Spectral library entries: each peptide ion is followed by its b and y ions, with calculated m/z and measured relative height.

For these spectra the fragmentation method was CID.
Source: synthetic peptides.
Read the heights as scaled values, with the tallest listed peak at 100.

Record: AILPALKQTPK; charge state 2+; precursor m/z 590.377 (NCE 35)
m=441.774 i=100 "y8++"
m=498.316 i=50 "y9++"
m=882.541 i=50 "y8+"
m=345.213 i=6 "y3+"
m=714.451 i=6 "y6+"
m=185.128 i=5 "b2+"
m=298.213 i=5 "b3+"
m=579.386 i=5 "b6+"
m=601.367 i=4 "y5+"
m=785.488 i=4 "y7+"
m=835.540 i=4 "b8+"
m=936.588 i=4 "b9+"
m=995.625 i=4 "y9+"
m=244.166 i=3 "y2+"
m=468.797 i=3 "b9++"
m=473.272 i=3 "y4+"
m=393.248 i=2 "y7++"
m=466.302 i=2 "b5+"
m=554.858 i=2 "y10++"
m=395.265 i=1 "b4+"

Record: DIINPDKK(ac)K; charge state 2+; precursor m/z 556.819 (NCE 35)
m=657.393 i=100 "y5+"
m=771.436 i=69 "y6+"
m=442.764 i=55 "y7++"
m=499.306 i=36 "y8++"
m=229.118 i=32 "b2+"
m=445.313 i=28 "y3+"
m=884.520 i=23 "y7+"
m=386.222 i=21 "y6++"
m=342.202 i=15 "b3+"
m=456.245 i=12 "b4+"
m=966.525 i=11 "b8+"
m=317.218 i=10 "y2+"
m=329.200 i=7 "y5++"
m=668.325 i=5 "b6+"
m=796.420 i=2 "b7+"
m=280.674 i=1 "y4++"
m=560.340 i=1 "y4+"

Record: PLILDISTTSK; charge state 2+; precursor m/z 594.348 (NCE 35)
m=977.551 i=100 "y9+"
m=864.467 i=86 "y8+"
m=751.383 i=53 "y7+"
m=211.144 i=36 "b2+"
m=324.228 i=32 "b3+"
m=752.455 i=23 "b7+"
m=636.356 i=21 "y6+"
m=552.339 i=19 "b5+"
m=523.272 i=17 "y5+"
m=437.312 i=14 "b4+"
m=489.279 i=13 "y9++"
m=1090.635 i=10 "y10+"
m=436.240 i=9 "y4+"
m=665.423 i=5 "b6+"
m=335.193 i=3 "y3+"
m=234.145 i=2 "y2+"
m=376.195 i=2 "y7++"

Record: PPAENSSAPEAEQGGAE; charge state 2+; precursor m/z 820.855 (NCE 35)
m=754.337 i=100 "b8+"
m=887.374 i=92 "y9+"
m=1180.512 i=20 "b12+"
m=1051.469 i=19 "b11+"
m=683.299 i=17 "b7+"
m=980.432 i=13 "b10+"
m=1308.570 i=13 "b13+"
m=461.199 i=11 "y5+"
m=590.242 i=11 "y6+"
m=661.279 i=10 "y7+"
m=958.411 i=10 "y10+"
m=333.140 i=4 "y4+"
m=596.267 i=3 "b6+"
m=1365.592 i=3 "b14+"
m=395.193 i=2 "b4+"
m=509.235 i=2 "b5+"
m=790.321 i=2 "y8+"
m=1045.443 i=2 "y11+"
m=1132.475 i=2 "y12+"
m=1422.613 i=2 "b15+"
m=851.389 i=1 "b9+"
m=1246.518 i=1 "y13+"

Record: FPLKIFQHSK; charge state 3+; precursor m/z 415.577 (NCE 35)
m=549.327 i=100 "y9++"
m=500.801 i=23 "y8++"
m=444.259 i=4 "y7++"
m=245.128 i=3 "b2+"
m=371.204 i=2 "y3+"
m=380.211 i=2 "y6++"
m=506.292 i=2 "b8++"
m=646.331 i=2 "y5+"
m=759.415 i=2 "y6+"

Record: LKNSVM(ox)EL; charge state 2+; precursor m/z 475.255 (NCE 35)
m=409.707 i=100 "b7++"
m=418.713 i=52 "y7++"
m=408.180 i=18 "y3+"
m=689.365 i=18 "b6+"
m=443.261 i=16 "b4+"
m=708.323 i=14 "y6+"
m=542.330 i=13 "b5+"
m=818.408 i=13 "b7+"
m=242.186 i=6 "b2+"
m=345.186 i=4 "b6++"
m=836.418 i=4 "y7+"
m=261.145 i=3 "y2+"
m=356.229 i=3 "b3+"
m=507.248 i=3 "y4+"
m=594.280 i=2 "y5+"

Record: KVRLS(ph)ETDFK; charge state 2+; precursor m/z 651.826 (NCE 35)
m=294.181 i=100 "y2+"
m=1009.471 i=83 "b8+"
m=587.779 i=72 "y9++"
m=510.256 i=26 "y4+"
m=578.774 i=19 "b9++"
m=1156.540 i=14 "b9+"
m=505.239 i=13 "b8++"
m=538.245 i=12 "y8++"
m=639.298 i=12 "y5+"
m=384.272 i=9 "b3+"
m=497.356 i=9 "b4+"
m=793.397 i=9 "b6+"
m=409.208 i=7 "y3+"
m=460.194 i=6 "y7++"
m=806.297 i=6 "y6+"
m=894.444 i=6 "b7+"
m=447.726 i=5 "b7++"
m=228.171 i=4 "b2+"
m=664.354 i=4 "b5+"
m=919.381 i=4 "y7+"
m=1174.550 i=4 "y9+"
m=397.202 i=3 "b6++"

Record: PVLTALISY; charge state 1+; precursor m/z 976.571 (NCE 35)
m=595.381 i=100 "b6+"
m=708.465 i=86 "b7+"
m=795.497 i=48 "b8+"
m=482.297 i=16 "b5+"
m=310.213 i=6 "b3+"
m=667.366 i=6 "y6+"
m=411.260 i=5 "b4+"
m=566.318 i=3 "y5+"
m=780.450 i=2 "y7+"

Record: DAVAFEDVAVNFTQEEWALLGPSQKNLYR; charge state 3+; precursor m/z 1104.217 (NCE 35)
m=1147.582 i=100 "y19++"
m=1232.635 i=63 "y21++"
m=1197.116 i=52 "y20++"
m=1017.489 i=30 "b10+"
m=1404.204 i=25 "y24++"
m=1339.682 i=21 "y23++"
m=918.420 i=16 "b9+"
m=1477.738 i=15 "y25++"
m=1282.169 i=14 "y22++"
m=1090.560 i=11 "y18++"
m=847.383 i=9 "b8+"
m=1513.256 i=9 "y26++"
m=1017.026 i=6 "y17++"
m=902.473 i=5 "y15++"
m=966.502 i=5 "y16++"
m=633.288 i=4 "b6+"
m=748.315 i=4 "b7+"
m=1005.548 i=4 "y8+"
m=1062.569 i=4 "y9+"
m=1278.600 i=3 "b12+"
m=504.245 i=2 "b5+"
m=531.788 i=2 "y9++"
m=588.330 i=2 "y10++"
m=644.872 i=2 "y11++"
m=680.391 i=2 "y12++"
m=837.952 i=2 "y14++"
m=1175.653 i=2 "y10+"
m=357.177 i=1 "b4+"
m=503.277 i=1 "y8++"
m=773.430 i=1 "y13++"

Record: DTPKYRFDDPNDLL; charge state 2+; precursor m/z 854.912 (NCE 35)
m=1138.516 i=100 "b9+"
m=797.399 i=65 "y13++"
m=732.823 i=63 "b12++"
m=571.309 i=60 "y5+"
m=746.875 i=49 "y12++"
m=1023.489 i=38 "b8+"
m=789.365 i=35 "b13++"
m=686.336 i=17 "y6+"
m=675.310 i=11 "b11++"
m=1267.595 i=8 "y10+"
m=1104.532 i=7 "y9+"
m=442.230 i=6 "b4+"
m=908.462 i=6 "b7+"
m=761.394 i=5 "b6+"
m=698.349 i=4 "y11++"
m=801.362 i=3 "y7+"
m=569.762 i=2 "b9++"
m=605.293 i=2 "b5+"
m=948.431 i=2 "y8+"
m=1395.690 i=2 "y11+"

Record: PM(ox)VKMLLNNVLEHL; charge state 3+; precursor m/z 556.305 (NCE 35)
m=511.287 i=100 "y4+"
m=529.280 i=37 "b9++"
m=711.911 i=37 "y12++"
m=610.356 i=32 "y5+"
m=724.399 i=27 "y6+"
m=838.442 i=25 "y7+"
m=578.815 i=22 "b10++"
m=269.161 i=20 "y2+"
m=472.259 i=20 "b4+"
m=785.428 i=20 "y13++"
m=415.237 i=15 "b7++"
m=768.407 i=15 "b13++"
m=344.164 i=13 "b3+"
m=398.203 i=13 "y3+"
m=476.267 i=13 "y8++"
m=699.878 i=12 "b12++"
m=245.095 i=10 "b2+"
m=662.376 i=10 "y11++"
m=716.383 i=10 "b6+"
m=829.467 i=10 "b7+"
m=532.809 i=8 "y9++"
m=635.357 i=7 "b11++"
m=419.725 i=5 "y7++"
m=603.299 i=5 "b5+"
m=951.526 i=5 "y8+"
m=358.695 i=3 "b6++"
m=943.510 i=3 "b8+"
m=256.147 i=2 "y4++"
m=362.703 i=2 "y6++"

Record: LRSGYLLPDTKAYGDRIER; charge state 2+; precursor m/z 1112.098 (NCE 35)
m=1025.042 i=100 "b18++"
m=1015.557 i=92 "b9+"
m=1208.638 i=17 "y10+"
m=1650.849 i=16 "b15+"
m=573.347 i=8 "y4+"
m=803.477 i=4 "b7+"
m=417.246 i=2 "y3+"
m=960.521 i=2 "b17++"
m=977.505 i=2 "y17++"
m=1244.700 i=2 "b11+"
m=979.496 i=1 "y8+"

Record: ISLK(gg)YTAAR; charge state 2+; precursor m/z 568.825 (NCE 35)
m=468.767 i=100 "y7++"
m=581.304 i=68 "y5+"
m=512.283 i=58 "y8++"
m=823.442 i=30 "y6+"
m=418.241 i=26 "y4+"
m=556.345 i=26 "b4+"
m=412.225 i=16 "y6++"
m=719.409 i=14 "b5+"
m=317.193 i=13 "y3+"
m=936.526 i=12 "y7+"
m=820.456 i=8 "b6+"
m=246.156 i=7 "y2+"
m=891.493 i=7 "b7+"
m=962.531 i=7 "b8+"
m=1023.558 i=5 "y8+"
m=175.119 i=4 "y1+"
m=201.123 i=3 "b2+"
m=314.207 i=1 "b3+"